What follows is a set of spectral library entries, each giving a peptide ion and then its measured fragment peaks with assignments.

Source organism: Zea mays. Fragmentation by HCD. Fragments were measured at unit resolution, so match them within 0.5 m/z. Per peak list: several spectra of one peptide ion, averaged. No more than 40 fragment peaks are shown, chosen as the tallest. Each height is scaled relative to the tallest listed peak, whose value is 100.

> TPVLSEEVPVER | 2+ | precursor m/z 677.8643
peak 129.32 / 4.7
peak 147.18 / 3.9
peak 169.16 / 14.7
peak 171.15 / 16.1 a(2)
peak 175.10 / 13.1 y(1)
peak 185.18 / 7.4
peak 187.18 / 6.2
peak 197.15 / 16.3
peak 199.16 / 19.8 b(2)
peak 244.20 / 3.6
peak 280.23 / 9.3 b(3)-H2O
peak 298.25 / 45.3 b(3)
peak 310.30 / 9.9
peak 383.33 / 5.8 a(4)
peak 393.43 / 5.2 b(4)-H2O
peak 411.31 / 12.4 b(4)
peak 483.35 / 9.3 y(4)-NH3
peak 498.36 / 3.6 b(5)
peak 500.37 / 30.8 y(4)
peak 501.34 / 4.9 y(4) 13C
peak 599.48 / 22.3 y(5)
peak 600.45 / 5.2 y(5) 13C
peak 609.48 / 3.9 b(6)-H2O
peak 627.36 / 6.8 b(6)
peak 627.99 / 4.4
peak 669.17 / 6.8
peak 715.75 / 4.2
peak 728.52 / 23.4 y(6)
peak 729.53 / 4.1 y(6) 13C
peak 756.47 / 4.5 b(7)
peak 758.44 / 3.8
peak 857.51 / 23.0 y(7)
peak 858.55 / 8.6 y(7) 13C
peak 926.54 / 4.1 y(8)-H2O
peak 944.54 / 100.0 y(8)
peak 945.56 / 31.0 y(8) 13C
peak 1057.61 / 67.4 y(9)
peak 1058.57 / 23.9 y(9) 13C
peak 1156.67 / 23.6 y(10)
peak 1157.67 / 9.0 y(10) 13C
Confidence in the match: near certain

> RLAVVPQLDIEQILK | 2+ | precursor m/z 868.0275
peak 129.13 / 43.7 a(1)
peak 130.13 / 28.4
peak 136.09 / 33.6
peak 147.11 / 38.0 y(1)
peak 155.06 / 33.6
peak 173.12 / 23.4
peak 175.08 / 25.4
peak 185.16 / 22.5
peak 201.12 / 25.2
peak 215.12 / 23.7
peak 258.14 / 24.0
peak 260.18 / 33.5 y(2)
peak 270.16 / 27.3 b(2)
peak 286.11 / 48.4
peak 288.19 / 23.6
peak 357.20 / 33.6
peak 383.23 / 24.0
peak 385.25 / 49.1
peak 539.43 / 100.0 b(5)
peak 540.50 / 27.2 b(5) 13C
peak 738.64 / 28.1 b(13)²⁺
peak 859.82 / 25.0 p-NH3²⁺
peak 877.64 / 23.2 b(8)
peak 899.58 / 27.2
peak 900.54 / 31.0
peak 992.64 / 77.7 b(9)
peak 1002.60 / 32.6
peak 1069.61 / 31.3
peak 1070.67 / 26.6
peak 1105.73 / 24.0 b(10)
peak 1170.68 / 45.0
peak 1171.70 / 40.7
peak 1234.80 / 43.0 b(11)
peak 1250.68 / 25.5
peak 1251.71 / 30.6
peak 1333.79 / 36.2
peak 1334.77 / 43.1
peak 1362.88 / 47.5 b(12)
peak 1447.99 / 24.9 y(13)-H2O or a(13)
peak 1475.96 / 29.9 b(13)
Confidence in the match: near certain

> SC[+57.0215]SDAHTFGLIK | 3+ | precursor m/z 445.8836
peak 129.62 / 41.5
peak 130.47 / 26.4
peak 132.25 / 17.8
peak 136.11 / 11.0
peak 147.17 / 62.2 y(1)
peak 157.20 / 26.7
peak 158.21 / 11.1
peak 175.18 / 13.4
peak 203.11 / 13.0
peak 209.18 / 15.1
peak 213.13 / 20.6
peak 220.17 / 11.3 a(2)
peak 248.15 / 15.3 b(2)
peak 260.24 / 20.7 y(2)
peak 306.20 / 12.7
peak 367.39 / 27.4
peak 383.26 / 10.9
peak 399.37 / 13.5
peak 408.40 / 15.4 y(7)²⁺
peak 409.38 / 79.2
peak 410.36 / 32.7
peak 411.26 / 11.1
peak 427.42 / 100.0
peak 428.39 / 37.4
peak 430.42 / 12.2 y(4)
peak 434.92 / 14.0
peak 443.65 / 11.8
peak 535.93 / 12.0
peak 545.00 / 18.4 y(10)²⁺
peak 577.49 / 14.0 y(5)
peak 627.44 / 17.7
peak 628.45 / 12.3
peak 678.53 / 33.0 y(6)
peak 698.43 / 11.0
peak 705.50 / 22.1
peak 706.47 / 37.5
peak 716.40 / 22.0
peak 777.53 / 22.4
peak 811.51 / 13.0
peak 829.49 / 18.1
Confidence in the match: near certain